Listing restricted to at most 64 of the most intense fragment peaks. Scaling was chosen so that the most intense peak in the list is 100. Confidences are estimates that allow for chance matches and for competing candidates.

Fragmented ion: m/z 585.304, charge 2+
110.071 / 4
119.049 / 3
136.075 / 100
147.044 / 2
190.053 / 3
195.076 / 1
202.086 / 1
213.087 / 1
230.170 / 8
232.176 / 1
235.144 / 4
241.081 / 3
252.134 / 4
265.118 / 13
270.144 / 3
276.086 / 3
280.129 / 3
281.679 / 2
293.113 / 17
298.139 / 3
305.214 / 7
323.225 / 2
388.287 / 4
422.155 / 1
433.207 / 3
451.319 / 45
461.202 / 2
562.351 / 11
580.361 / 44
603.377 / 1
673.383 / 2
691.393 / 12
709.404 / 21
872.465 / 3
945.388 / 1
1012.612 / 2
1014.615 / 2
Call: [+42.0106]-M[+15.9949]LSAEEK[+304.2071] (0.95)
Calculated mass: 1168.5970 Da | Organism: Bos taurus | Precursor neutral mass: 1168.593 Da | Stretches of unproven order: L2-A4
Assignments: 451.319 y(1), 580.361 y(2), 709.404 y(3), 691.393 y(3)-H2O, 562.351 y(2)-H2O, 305.214 cleaved tag, 433.207 a(4), 190.053 b(1), 461.202 b(4)

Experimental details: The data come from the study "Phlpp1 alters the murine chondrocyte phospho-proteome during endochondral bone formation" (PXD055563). The sample material stems from Mus musculus. Recorded for this sample: material: chondrocytes; extract: total protein (unenriched); fraction: 09. The enzyme used for digestion was trypsin. Spectra from Orbitrap Fusion Lumos.